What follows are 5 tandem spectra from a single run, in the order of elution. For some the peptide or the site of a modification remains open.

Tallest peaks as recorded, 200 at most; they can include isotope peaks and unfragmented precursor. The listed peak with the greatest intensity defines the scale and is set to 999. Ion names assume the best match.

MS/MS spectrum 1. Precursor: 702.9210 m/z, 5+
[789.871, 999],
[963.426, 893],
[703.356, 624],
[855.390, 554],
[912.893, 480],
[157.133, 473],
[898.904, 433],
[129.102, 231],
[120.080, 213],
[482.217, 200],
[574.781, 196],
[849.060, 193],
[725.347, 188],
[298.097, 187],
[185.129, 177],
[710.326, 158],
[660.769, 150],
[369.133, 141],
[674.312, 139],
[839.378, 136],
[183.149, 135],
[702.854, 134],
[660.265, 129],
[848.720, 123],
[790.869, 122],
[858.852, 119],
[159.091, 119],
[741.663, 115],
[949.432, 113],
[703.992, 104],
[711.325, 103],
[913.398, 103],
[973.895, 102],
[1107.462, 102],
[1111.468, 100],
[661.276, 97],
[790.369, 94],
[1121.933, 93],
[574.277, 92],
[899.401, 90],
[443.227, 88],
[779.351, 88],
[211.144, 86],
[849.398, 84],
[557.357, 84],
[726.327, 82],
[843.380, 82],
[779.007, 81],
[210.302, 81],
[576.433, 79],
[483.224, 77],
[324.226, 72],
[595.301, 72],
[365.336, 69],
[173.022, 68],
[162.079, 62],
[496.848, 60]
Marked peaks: 660.265 -> y11²⁺; 858.852 -> y14²⁺; 848.720 -> y21³⁺; 298.097 -> b2; 369.133 -> b3; 482.217 -> b4; 595.301 -> b5; 710.326 -> b6; 129.102 -> y1-H2O; 324.226 -> internal PLI; 120.080 -> Imm-F; 483.224 -> b4 isotope; 660.769 -> y11²⁺ isotope; 661.276 -> y11²⁺ 2nd isotope; 711.325 -> b6 isotope; 849.060 -> y21³⁺ isotope; 849.398 -> y21³⁺ 2nd isotope
ID: C[Carbamidomethyl]HAIIDEQPLIFKNDPYHPDHFNC[Carbamidomethyl]ANC[Carbamidomethyl]GK
Confidence in the match: probable
Modified residues: carbamidomethylation on C1, carbamidomethylation on C24 and carbamidomethylation on C27
Protein's organism: Homo sapiens
Measured neutral mass: 3509.569 Da

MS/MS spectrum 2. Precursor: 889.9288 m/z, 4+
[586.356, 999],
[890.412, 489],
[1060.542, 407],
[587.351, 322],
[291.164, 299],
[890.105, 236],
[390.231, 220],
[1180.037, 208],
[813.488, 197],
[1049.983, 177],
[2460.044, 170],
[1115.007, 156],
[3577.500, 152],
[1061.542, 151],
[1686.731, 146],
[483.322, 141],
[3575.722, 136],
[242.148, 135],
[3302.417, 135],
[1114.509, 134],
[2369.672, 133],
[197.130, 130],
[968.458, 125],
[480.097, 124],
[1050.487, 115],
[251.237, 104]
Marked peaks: 291.164 -> y3; 390.231 -> y4; 586.356 -> y6; 813.488 -> y8; 1060.542 -> y10; 242.148 -> b2; 483.322 -> b4; 1061.542 -> y10 isotope
ID: IQKLESDVSAQMEYC[Carbamidomethyl]RTPC[Carbamidomethyl]TVSC[Carbamidomethyl]NIPVVSGK
Confidence in the match: possible
Measured neutral mass: 3555.686 Da

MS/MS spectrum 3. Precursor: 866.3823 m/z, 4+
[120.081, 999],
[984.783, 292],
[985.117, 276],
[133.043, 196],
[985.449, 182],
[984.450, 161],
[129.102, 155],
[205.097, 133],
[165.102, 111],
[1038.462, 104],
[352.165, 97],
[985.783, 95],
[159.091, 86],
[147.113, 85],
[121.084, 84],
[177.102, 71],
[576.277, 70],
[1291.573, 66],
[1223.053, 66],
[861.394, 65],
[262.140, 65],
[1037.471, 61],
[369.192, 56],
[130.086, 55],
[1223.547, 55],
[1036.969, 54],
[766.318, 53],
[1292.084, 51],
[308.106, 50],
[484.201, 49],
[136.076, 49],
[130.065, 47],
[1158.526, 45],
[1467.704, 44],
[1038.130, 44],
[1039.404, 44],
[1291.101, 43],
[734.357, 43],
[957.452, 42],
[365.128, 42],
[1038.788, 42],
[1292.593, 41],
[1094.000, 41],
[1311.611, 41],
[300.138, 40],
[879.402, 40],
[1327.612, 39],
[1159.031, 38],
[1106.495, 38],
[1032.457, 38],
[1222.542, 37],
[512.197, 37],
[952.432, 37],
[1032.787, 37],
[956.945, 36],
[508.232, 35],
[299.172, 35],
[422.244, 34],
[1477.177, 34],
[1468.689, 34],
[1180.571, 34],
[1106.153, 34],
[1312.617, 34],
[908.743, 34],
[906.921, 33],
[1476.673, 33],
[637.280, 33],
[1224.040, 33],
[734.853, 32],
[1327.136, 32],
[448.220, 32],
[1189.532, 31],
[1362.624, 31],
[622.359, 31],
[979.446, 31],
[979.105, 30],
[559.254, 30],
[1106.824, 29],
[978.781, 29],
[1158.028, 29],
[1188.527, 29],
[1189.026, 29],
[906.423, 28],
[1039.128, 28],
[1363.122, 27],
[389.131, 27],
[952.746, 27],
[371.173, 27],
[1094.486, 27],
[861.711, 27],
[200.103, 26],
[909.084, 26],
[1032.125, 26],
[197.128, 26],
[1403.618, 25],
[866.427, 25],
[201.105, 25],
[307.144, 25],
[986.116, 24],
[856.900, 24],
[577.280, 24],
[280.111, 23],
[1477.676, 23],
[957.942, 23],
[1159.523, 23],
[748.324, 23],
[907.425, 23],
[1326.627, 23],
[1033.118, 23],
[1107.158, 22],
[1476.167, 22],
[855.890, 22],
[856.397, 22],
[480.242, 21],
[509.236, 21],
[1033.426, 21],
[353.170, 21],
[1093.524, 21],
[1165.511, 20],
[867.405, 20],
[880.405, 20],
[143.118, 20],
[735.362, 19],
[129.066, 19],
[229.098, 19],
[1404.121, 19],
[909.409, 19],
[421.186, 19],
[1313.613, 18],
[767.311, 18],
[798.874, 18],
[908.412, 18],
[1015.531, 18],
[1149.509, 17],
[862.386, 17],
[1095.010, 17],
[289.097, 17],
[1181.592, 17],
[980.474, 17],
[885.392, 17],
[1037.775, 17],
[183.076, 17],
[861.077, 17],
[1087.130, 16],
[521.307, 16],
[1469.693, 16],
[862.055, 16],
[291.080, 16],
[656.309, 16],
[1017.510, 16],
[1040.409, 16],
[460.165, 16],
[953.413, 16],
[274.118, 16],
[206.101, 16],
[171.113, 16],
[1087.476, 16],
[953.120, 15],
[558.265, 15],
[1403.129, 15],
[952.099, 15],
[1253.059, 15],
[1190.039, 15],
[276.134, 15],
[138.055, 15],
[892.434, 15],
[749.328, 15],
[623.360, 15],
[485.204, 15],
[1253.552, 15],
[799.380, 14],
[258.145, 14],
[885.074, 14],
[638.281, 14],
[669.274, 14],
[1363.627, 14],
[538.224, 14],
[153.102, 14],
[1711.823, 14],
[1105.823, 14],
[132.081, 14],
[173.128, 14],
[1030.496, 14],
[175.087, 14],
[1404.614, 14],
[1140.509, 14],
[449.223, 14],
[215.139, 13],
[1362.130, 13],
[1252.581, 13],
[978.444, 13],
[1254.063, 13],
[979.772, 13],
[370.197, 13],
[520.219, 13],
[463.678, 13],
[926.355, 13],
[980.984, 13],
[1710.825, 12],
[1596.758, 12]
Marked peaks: 147.113 -> y1; 262.140 -> y2; 448.220 -> y3; 576.277 -> y4; 748.324 -> y6; 861.394 -> y7; 1017.510 -> y8; 1180.571 -> y9; 1311.611 -> y10; 656.309 -> y10²⁺; 1467.704 -> y12; 734.357 -> y12²⁺; 1596.758 -> y13; 798.874 -> y13²⁺; 855.890 -> y14²⁺; 906.423 -> y15²⁺; 956.945 -> y16²⁺; 1036.969 -> y17²⁺; 1158.028 -> y19²⁺; 1222.542 -> y20²⁺; 1362.130 -> y23²⁺; 908.412 -> y23³⁺; 952.099 -> y24³⁺; 1476.167 -> y25²⁺; 984.450 -> y25³⁺; 1037.775 -> y26³⁺; 1105.823 -> y28³⁺; 205.097 -> b2; 352.165 -> b3; 512.197 -> b4; 1106.153 -> b28³⁺; 129.102 -> y1-H2O; 130.086 -> y1-NH3; 558.265 -> y4-H2O; 559.254 -> y4-NH3; 1149.509 -> y19-NH3²⁺; 177.102 -> a2; 484.201 -> a4; 143.118 -> internal IG-CO; 171.113 -> internal IG; 201.105 -> internal PM-CO; 229.098 -> internal PM; 280.111 -> internal FC[Carbamidomethyl]-CO; 300.138 -> internal PMA; 308.106 -> internal FC[Carbamidomethyl]; 365.128 -> internal GFC[Carbamidomethyl]; 371.173 -> internal PMAA; 389.131 -> internal C[Carbamidomethyl]PM; 460.165 -> internal C[Carbamidomethyl]PMA; 508.232 -> internal PMAAH; 509.236 -> internal HEEI; 637.280 -> internal PMAAHE; 120.081 -> Imm-F; 133.043 -> Imm-C(cam); 136.076 -> Imm-Y; 159.091 -> Imm-W; 121.084 -> Imm-F isotope; 206.101 -> b2 isotope; 353.170 -> b3 isotope; 449.223 -> y3 isotope; 485.204 -> a4 isotope; 577.280 -> y4 isotope; 638.281 -> internal PMAAHE isotope; 734.853 -> y12²⁺ isotope; 749.328 -> y6 isotope; 799.380 -> y13²⁺ isotope; 856.397 -> y14²⁺ isotope; 856.900 -> y14²⁺ 2nd isotope; 906.921 -> y15²⁺ isotope; 907.425 -> y15²⁺ 2nd isotope; 908.743 -> y23³⁺ isotope; 909.084 -> y23³⁺ 2nd isotope; 952.432 -> y24³⁺ isotope; 957.452 -> y16²⁺ isotope; 984.783 -> y25³⁺ isotope; 985.117 -> y25³⁺ 2nd isotope; 985.449 -> y25³⁺ 3rd isotope; 1037.471 -> y17²⁺ isotope; 1106.495 -> b28³⁺ isotope; 1106.824 -> b28³⁺ 2nd isotope; 1107.158 -> b28³⁺ 3rd isotope; 1158.526 -> y19²⁺ isotope; 1159.031 -> y19²⁺ 2nd isotope; 1159.523 -> y19²⁺ 3rd isotope; 1223.053 -> y20²⁺ isotope; 1223.547 -> y20²⁺ 2nd isotope; 1224.040 -> y20²⁺ 3rd isotope; 1312.617 -> y10 isotope; 1313.613 -> y10 2nd isotope; 1362.624 -> y23²⁺ isotope; 1363.122 -> y23²⁺ 2nd isotope; 1363.627 -> y23²⁺ 3rd isotope; 1476.673 -> y25²⁺ isotope; 1477.177 -> y25²⁺ 2nd isotope; 1477.676 -> y25²⁺ 3rd isotope
ID: FGFC[Carbamidomethyl]PMAAHEEIC[Carbamidomethyl]TTNEGVMYRIGDQWDK
Confidence in the match: confident
Modified residues: carbamidomethylation on C4 and carbamidomethylation on C13
Protein's organism: Homo sapiens
Measured neutral mass: 3461.500 Da

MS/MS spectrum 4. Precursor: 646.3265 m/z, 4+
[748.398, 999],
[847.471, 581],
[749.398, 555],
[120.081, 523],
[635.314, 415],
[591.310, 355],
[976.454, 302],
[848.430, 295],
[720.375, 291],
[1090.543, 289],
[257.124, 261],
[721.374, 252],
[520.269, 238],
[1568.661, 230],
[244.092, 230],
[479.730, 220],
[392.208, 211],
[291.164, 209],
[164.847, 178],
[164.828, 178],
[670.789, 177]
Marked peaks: 291.164 -> y3; 392.208 -> y4; 520.269 -> y5; 591.310 -> y6; 976.454 -> y9; 635.314 -> b5; 748.398 -> b6; 847.471 -> b7; 1090.543 -> b9; 479.730 -> y9-H2O²⁺; 244.092 -> internal QD; 257.124 -> internal QQ; 120.081 -> Imm-F; 749.398 -> b6 isotope
ID: ERFTTLVQDLANAFQQEAQTSGK
Confidence in the match: probable
Modified residues: none
Protein's organism: Homo sapiens
Measured neutral mass: 2581.277 Da

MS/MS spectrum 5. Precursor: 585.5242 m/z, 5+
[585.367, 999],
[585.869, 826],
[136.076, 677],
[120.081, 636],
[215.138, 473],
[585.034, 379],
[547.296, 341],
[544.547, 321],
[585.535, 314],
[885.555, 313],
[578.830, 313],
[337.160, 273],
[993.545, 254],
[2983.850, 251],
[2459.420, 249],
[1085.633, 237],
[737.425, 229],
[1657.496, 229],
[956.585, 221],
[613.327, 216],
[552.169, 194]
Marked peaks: 885.555 -> y7; 956.585 -> y8; 1085.633 -> y9; 578.830 -> y10²⁺; 737.425 -> y13²⁺; 337.160 -> b4; 547.296 -> b6; 993.545 -> b10; 120.081 -> Imm-F; 136.076 -> Imm-Y
ID: GHAAPILYAVWAEAGFLAEAELLNLRK
Confidence in the match: probable
Modified residues: none
Protein's organism: Homo sapiens
Measured neutral mass: 2922.585 Da

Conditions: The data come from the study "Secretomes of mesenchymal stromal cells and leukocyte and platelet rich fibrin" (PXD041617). Material from Homo sapiens was analysed. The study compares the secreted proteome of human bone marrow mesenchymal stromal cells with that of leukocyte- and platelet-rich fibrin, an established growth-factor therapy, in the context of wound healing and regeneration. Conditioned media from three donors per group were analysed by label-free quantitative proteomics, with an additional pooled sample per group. Experimental condition: material: L-PRF conditioned medium; extract: conditioned medium, 3 kDa ultrafiltration. The protease used was trypsin. The instrument was LTQ Orbitrap Elite, and the fragmentation method was HCD.